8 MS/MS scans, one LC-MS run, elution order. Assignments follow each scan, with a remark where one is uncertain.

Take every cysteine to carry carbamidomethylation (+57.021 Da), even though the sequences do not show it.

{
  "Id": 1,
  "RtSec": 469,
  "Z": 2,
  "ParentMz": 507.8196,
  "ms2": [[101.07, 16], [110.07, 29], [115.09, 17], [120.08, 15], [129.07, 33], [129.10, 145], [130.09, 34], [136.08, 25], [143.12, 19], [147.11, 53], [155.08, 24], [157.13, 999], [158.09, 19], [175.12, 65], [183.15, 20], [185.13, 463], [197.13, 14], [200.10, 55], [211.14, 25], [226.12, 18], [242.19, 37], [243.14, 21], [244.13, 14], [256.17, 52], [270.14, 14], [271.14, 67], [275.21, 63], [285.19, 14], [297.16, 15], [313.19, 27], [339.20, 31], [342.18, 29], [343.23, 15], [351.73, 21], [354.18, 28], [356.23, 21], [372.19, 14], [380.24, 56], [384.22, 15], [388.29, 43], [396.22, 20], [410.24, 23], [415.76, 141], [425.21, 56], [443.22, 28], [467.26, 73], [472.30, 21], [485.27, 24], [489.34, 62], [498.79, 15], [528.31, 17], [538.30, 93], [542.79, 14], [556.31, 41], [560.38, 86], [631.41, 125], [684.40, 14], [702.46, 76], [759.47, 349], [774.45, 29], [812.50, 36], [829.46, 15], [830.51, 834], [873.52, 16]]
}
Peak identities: no ion series assigned
Top hit: unassigned

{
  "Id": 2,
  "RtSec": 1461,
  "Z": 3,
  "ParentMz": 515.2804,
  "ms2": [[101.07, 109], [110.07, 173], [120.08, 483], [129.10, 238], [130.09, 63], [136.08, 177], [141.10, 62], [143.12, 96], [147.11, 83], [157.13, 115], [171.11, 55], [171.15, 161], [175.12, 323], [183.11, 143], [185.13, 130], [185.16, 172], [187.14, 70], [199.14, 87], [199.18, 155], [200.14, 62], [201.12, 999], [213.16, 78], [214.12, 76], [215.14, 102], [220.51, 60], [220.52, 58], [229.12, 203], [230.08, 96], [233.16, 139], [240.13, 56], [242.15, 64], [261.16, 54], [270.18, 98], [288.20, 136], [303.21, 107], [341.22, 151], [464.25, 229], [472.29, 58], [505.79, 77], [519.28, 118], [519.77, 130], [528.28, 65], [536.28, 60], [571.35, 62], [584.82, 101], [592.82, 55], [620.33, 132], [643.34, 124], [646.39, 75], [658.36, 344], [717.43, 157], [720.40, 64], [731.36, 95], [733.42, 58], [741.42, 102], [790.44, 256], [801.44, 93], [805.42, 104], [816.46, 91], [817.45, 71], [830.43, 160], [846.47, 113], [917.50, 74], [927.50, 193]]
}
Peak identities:
* 147.11 = y1+ +K
* 303.21 = y2+ +R
* 620.33 = y5+ +TTN(+0.98)
* 733.42 = y6+ +L
* 790.44 = y7+ +G
* 927.50 = y8+ +H
* 464.25 = y8++
* 528.28 = y9++ +Q
* 584.82 = y10++ +I
* 658.36 = y11++ +F
* 229.12 = b2+ +DL
* 129.10 = y1-H2O+
* 130.09 = y1-NH3+
* 519.77 = y9-NH3++
* 201.12 = a2+
* 143.12 = internal-GL-CO
* 171.11 = internal-GL
* 187.14 = internal-LT-CO
* 215.14 = internal-LT
* 233.16 = internal-LF-CO
* 242.15 = internal-IQ
* 261.16 = internal-LF
* 101.07 = Q immonium
* 110.07 = H immonium
* 120.08 = F immonium
Top hit: DLFIQHGLTTN(+0.98)RK - very high, 98%

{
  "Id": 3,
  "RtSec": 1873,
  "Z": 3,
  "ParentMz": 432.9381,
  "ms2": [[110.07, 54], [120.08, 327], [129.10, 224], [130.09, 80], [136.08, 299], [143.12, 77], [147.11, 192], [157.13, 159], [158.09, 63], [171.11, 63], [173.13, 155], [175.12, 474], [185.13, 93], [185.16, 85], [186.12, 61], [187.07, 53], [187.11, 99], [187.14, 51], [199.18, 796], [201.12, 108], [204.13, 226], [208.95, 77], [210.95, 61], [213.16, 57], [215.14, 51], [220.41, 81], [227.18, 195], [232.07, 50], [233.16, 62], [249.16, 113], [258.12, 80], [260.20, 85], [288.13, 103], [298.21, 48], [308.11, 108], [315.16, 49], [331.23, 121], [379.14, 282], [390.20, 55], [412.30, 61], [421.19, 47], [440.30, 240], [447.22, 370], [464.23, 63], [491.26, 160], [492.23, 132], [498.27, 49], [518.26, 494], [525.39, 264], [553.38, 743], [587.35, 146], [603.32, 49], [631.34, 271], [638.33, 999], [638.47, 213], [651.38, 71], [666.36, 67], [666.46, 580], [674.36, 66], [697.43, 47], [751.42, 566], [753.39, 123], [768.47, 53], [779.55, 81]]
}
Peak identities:
* 147.11 = y1+ +K
* 204.13 = y2+ +G
* 390.20 = y4+ +GE
* 447.22 = y5+ +G
* 518.26 = y6+ +A
* 631.34 = y7+ +L
* 440.30 = b4+
* 553.38 = b5+ +I
* 666.46 = b6+ +I
* 779.55 = b7+ +L
* 129.10 = y1-H2O+
* 130.09 = y1-NH3+
* 186.12 = y2-H2O+
* 187.11 = y2-NH3+
* 315.16 = y3-H2O+
* 120.08 = b2-NH3++
* 412.30 = a4+
* 525.39 = a5+
* 638.47 = a6+
* 298.21 = internal-LAI
Top hit: RVLAIILAGGEGK - very high, 99%

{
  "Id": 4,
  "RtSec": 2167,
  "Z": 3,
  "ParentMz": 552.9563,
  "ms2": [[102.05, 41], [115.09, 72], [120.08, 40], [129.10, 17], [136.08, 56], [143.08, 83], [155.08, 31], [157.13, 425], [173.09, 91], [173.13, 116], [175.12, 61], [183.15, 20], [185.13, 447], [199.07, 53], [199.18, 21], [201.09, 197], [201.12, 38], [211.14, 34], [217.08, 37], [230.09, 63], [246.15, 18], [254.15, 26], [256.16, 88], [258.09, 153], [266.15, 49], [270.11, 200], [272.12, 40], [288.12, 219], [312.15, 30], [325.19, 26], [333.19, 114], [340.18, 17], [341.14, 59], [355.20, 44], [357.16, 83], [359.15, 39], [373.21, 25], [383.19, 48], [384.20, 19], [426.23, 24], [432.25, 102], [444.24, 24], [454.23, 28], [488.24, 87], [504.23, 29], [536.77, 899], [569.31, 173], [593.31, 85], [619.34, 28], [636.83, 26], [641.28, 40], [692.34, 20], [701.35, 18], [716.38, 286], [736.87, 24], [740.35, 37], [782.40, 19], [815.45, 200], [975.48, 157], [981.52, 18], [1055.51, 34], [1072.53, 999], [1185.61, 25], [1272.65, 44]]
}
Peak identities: no ion series assigned
Top hit: not identified

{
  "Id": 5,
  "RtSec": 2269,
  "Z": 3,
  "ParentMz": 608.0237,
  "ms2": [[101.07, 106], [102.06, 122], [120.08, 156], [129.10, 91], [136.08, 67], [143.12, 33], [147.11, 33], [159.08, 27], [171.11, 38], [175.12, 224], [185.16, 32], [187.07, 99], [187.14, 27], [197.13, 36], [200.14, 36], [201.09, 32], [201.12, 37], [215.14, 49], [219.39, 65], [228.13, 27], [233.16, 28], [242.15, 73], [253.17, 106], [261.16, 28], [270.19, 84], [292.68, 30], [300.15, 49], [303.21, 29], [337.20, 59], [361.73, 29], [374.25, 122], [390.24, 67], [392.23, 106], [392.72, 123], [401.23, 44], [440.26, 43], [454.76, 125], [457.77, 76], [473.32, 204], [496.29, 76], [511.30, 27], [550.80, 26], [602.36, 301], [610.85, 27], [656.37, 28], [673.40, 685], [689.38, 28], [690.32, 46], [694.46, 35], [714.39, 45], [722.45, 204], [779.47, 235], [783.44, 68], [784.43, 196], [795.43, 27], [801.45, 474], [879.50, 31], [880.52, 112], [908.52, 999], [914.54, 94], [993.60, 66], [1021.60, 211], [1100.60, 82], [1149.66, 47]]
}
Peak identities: no ion series assigned
Top hit: not identified

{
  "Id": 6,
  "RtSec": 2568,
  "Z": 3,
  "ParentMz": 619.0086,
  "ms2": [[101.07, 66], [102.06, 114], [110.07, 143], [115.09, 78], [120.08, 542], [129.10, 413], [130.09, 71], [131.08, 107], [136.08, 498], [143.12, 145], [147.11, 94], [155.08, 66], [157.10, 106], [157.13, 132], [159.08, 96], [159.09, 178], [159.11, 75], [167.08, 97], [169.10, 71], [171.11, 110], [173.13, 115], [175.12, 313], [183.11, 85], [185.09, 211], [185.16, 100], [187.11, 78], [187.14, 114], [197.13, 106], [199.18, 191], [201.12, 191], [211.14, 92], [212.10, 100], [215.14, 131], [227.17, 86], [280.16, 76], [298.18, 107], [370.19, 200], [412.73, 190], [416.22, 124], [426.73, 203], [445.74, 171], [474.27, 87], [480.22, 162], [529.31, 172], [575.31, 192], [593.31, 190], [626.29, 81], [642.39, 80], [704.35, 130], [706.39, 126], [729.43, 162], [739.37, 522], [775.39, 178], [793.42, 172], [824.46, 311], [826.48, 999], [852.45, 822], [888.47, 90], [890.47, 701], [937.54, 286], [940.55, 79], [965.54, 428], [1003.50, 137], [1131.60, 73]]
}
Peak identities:
* 175.12 = y1+ +R
* 480.22 = y4+ +SAM(+15.99)
* 593.31 = y5+ +L
* 706.39 = y6+ +L
* 793.42 = y7+ +S
* 890.47 = y8+ +P
* 445.74 = y8++
* 739.37 = b6+
* 370.19 = b6++
* 852.45 = b7+ +L
* 426.73 = b7++
* 965.54 = b8+ +I
* 575.31 = b10++ +PS
* 416.22 = y4-CH4SO+
* 529.31 = y5-CH4SO+
* 642.39 = y6-CH4SO+
* 729.43 = y7-CH4SO+
* 826.48 = y8-CH4SO+
* 474.27 = b8-H2O++
* 1131.60 = b10-H2O+
* 201.12 = a2+
* 824.46 = a7+
* 937.54 = a8+
* 280.16 = internal-IPS-H2O
* 298.18 = internal-IPS
* 101.07 = Q immonium
* 102.06 = E immonium
Top hit: IN(+0.98)RPEQLIPSLLSAM(+15.99)R - low, 50%; or INRPEQ(+0.98)LIPSLLSAM(+15.99)R - low, 45%
The site of the modification is ambiguous.

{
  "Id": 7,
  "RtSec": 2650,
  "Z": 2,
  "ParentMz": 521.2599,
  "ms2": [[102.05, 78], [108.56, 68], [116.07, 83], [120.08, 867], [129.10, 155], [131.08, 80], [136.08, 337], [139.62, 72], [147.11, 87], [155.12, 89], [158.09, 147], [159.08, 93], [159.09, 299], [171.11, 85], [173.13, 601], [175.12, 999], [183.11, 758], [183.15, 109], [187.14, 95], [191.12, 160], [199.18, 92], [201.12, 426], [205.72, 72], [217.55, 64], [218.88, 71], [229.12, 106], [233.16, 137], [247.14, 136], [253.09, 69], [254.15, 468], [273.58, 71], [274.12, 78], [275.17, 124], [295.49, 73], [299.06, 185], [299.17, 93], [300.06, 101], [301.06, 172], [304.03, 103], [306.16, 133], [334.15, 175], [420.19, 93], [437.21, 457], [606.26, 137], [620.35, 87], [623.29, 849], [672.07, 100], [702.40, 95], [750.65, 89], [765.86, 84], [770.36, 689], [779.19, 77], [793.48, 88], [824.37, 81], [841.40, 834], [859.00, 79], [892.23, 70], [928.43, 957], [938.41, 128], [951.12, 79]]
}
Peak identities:
* 175.12 = y1+ +R
* 437.21 = y3+ +FN(+0.98)
* 623.29 = y4+ +W
* 770.36 = y5+ +F
* 841.40 = y6+ +A
* 928.43 = y7+ +S
* 201.12 = b2+ +IS
* 158.09 = y1-NH3+
* 420.19 = y3-NH3+
* 606.26 = y4-NH3+
* 824.37 = y6-NH3+
* 183.11 = b2-H2O+
* 254.15 = b3-H2O+
* 173.13 = a2+
* 131.08 = internal-SA-CO
* 159.08 = internal-SA
* 306.16 = internal-FW-CO
* 334.15 = internal-FW
* 120.08 = F immonium
* 159.09 = W immonium
Top hit: ISAFWFN(+0.98)R - very high, 98%

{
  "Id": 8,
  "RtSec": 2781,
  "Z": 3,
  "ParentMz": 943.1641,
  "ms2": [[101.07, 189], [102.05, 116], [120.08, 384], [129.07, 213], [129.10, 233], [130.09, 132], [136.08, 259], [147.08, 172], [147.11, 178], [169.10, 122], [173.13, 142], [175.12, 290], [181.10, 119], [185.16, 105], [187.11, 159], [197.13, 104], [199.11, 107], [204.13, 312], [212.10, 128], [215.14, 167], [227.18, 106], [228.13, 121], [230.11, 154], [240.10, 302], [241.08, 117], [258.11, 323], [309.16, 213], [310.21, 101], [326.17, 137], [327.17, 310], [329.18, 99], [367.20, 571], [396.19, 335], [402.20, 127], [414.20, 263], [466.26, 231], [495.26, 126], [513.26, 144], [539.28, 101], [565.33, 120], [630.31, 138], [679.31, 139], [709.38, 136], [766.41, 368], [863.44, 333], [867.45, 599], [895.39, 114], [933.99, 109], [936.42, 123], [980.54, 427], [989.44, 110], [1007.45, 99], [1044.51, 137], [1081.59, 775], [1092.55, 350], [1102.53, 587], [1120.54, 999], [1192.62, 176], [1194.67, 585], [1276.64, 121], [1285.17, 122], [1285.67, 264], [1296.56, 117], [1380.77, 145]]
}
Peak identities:
* 147.11 = y1+ +K
* 204.13 = y2+ +G
* 367.20 = y3+ +Y
* 466.26 = y4+ +V
* 565.33 = y5+ +V
* 766.41 = y7+ +SN
* 867.45 = y8+ +T
* 980.54 = y9+ +I
* 1081.59 = y10+ +T
* 1194.67 = y11+ +L
* 1380.77 = y13+ +SV
* 1285.17 = y23++
* 258.11 = b2+ +EQ
* 936.42 = b7+
* 1007.45 = b8+ +A
* 1120.54 = b9+ +I
* 129.10 = y1-H2O+
* 130.09 = y1-NH3+
* 187.11 = y2-NH3+
* 240.10 = b2-H2O+
* 241.08 = b2-NH3+
* 402.20 = b6-H2O++
* 989.44 = b8-H2O+
* 1102.53 = b9-H2O+
* 102.05 = a1+
* 230.11 = a2+
* 327.17 = a3+
* 1092.55 = a9+
* 181.10 = internal-PT-H2O
* 197.13 = internal-LT-H2O
* 199.11 = internal-PT
* 215.14 = internal-LT
* 414.20 = internal-PTQS
* 513.26 = internal-PTQSV
* 679.31 = internal-PFYRD
* 101.07 = Q immonium
* 120.08 = F immonium
* 136.08 = Y immonium
* 1285.67 = y23++ M+1
Top hit: EQPFYRDAIPTQSVLTITSNVVYGK via the M+1 peak - very high, 99%

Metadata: Ancient human dental calculus specimens were analysed to compare how the demineralisation acid (EDTA or HCl) and the protein extraction method (ultrafiltration, acetone precipitation or SP3 magnetic beads) affect recovered proteome complexity and sequence coverage. Soluble and insoluble (GuHCl) protein fractions were processed separately or pooled, with extraction blanks run alongside. The sample: organism: Homo sapiens; material: ancient dental calculus; protein fraction: insoluble (GuHCl). Protein digestion was performed with trypsin.